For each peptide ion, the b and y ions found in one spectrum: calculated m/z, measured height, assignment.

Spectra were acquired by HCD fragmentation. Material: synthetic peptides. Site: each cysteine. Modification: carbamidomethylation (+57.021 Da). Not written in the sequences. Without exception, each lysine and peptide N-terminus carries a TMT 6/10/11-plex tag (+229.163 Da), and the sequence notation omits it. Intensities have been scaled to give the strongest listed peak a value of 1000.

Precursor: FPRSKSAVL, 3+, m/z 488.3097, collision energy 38
132.102 = 374 = y1;
231.170 = 349 = y2;
315.700 = 253 = b3²⁺;
359.216 = 72 = b4²⁺;
377.239 = 1000 = b1;
543.845 = 590 = y8²⁺;
581.361 = 48 = b6²⁺;
616.879 = 157 = b7²⁺;
630.393 = 48 = b3;
666.414 = 36 = b8²⁺;
717.424 = 60 = b4;
746.497 = 48 = y5;
833.529 = 108 = y6

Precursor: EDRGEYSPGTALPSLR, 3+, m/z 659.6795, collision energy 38
175.119 = 1000 = y1;
236.648 = 60 = y4²⁺;
288.203 = 90 = y2;
293.190 = 20 = y5²⁺;
315.674 = 220 = b3²⁺;
344.185 = 70 = b4²⁺;
359.213 = 120 = b1;
375.235 = 60 = y3;
408.706 = 530 = b5²⁺;
456.269 = 270 = y9²⁺;
472.288 = 880 = y4;
474.240 = 260 = b2;
490.238 = 190 = b6²⁺;
533.754 = 390 = b7²⁺;
582.280 = 60 = b8²⁺;
585.372 = 280 = y5;
610.791 = 240 = b9²⁺;
656.409 = 350 = y6;
661.315 = 660 = b10²⁺;
696.833 = 1000 = b11²⁺;
752.399 = 200 = y14²⁺;
753.375 = 610 = b12²⁺;
757.457 = 200 = y7;
801.902 = 60 = b13²⁺;
809.913 = 190 = y15²⁺;
814.478 = 420 = y8;
816.405 = 90 = b5;
845.418 = 80 = b14²⁺;
911.531 = 750 = y9;
979.468 = 40 = b6;
998.563 = 150 = y10;
1066.500 = 60 = b7;
1161.626 = 120 = y11;
1347.690 = 70 = y13;
1392.659 = 40 = b11

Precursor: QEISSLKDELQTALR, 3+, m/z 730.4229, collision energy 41
175.119 = 1000 = y1;
288.203 = 100 = y2;
358.229 = 550 = b1;
359.240 = 160 = y3;
460.288 = 190 = y4;
487.271 = 890 = b2;
588.346 = 120 = y5;
600.355 = 360 = b3;
622.884 = 230 = b7²⁺;
651.883 = 80 = y9²⁺;
680.398 = 660 = b8²⁺;
687.387 = 240 = b4;
701.430 = 370 = y6;
708.425 = 80 = y10²⁺;
744.919 = 760 = b9²⁺;
751.941 = 120 = y11²⁺;
774.419 = 230 = b5;
795.457 = 230 = y12²⁺;
801.461 = 400 = b10²⁺;
830.473 = 790 = y7;
851.999 = 270 = y13²⁺;
865.490 = 340 = b11²⁺;
887.504 = 150 = b6;
916.014 = 150 = b12²⁺;
916.520 = 310 = y14²⁺;
945.500 = 250 = y8;
951.533 = 80 = b13²⁺;
1008.075 = 220 = b14²⁺;
1302.758 = 90 = y9;
1502.874 = 40 = y11;
1589.906 = 70 = y12

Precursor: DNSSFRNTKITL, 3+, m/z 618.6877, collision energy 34
132.102 = 167 = y1;
233.150 = 500 = y2;
345.197 = 1000 = b1;
459.240 = 333 = b2;
468.740 = 833 = b6²⁺;
525.762 = 167 = b7²⁺;
546.272 = 333 = b3;
611.379 = 167 = y8²⁺;
633.304 = 1000 = b4;
703.492 = 167 = y4;
755.433 = 1000 = y11²⁺;
780.373 = 333 = b5;
918.582 = 333 = y6

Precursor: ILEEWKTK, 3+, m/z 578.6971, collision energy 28
343.254 = 410 = b1;
376.276 = 150 = y1;
417.794 = 160 = y3²⁺;
456.338 = 110 = b2;
477.323 = 160 = y2;
510.834 = 1000 = y4²⁺;
575.355 = 620 = y5²⁺;
585.381 = 200 = b3;
629.384 = 290 = b6²⁺;
639.877 = 300 = y6²⁺;
679.908 = 110 = b7²⁺;
696.419 = 990 = y7²⁺;
714.424 = 300 = b4

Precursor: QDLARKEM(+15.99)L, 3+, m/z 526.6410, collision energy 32
132.102 = 20 = y1;
279.137 = 39 = y2;
358.229 = 59 = b1;
407.243 = 78 = b5²⁺;
473.256 = 1000 = b2;
496.792 = 78 = y6²⁺;
553.334 = 726 = y7²⁺;
586.340 = 78 = b3;
610.847 = 39 = y8²⁺;
657.377 = 39 = b4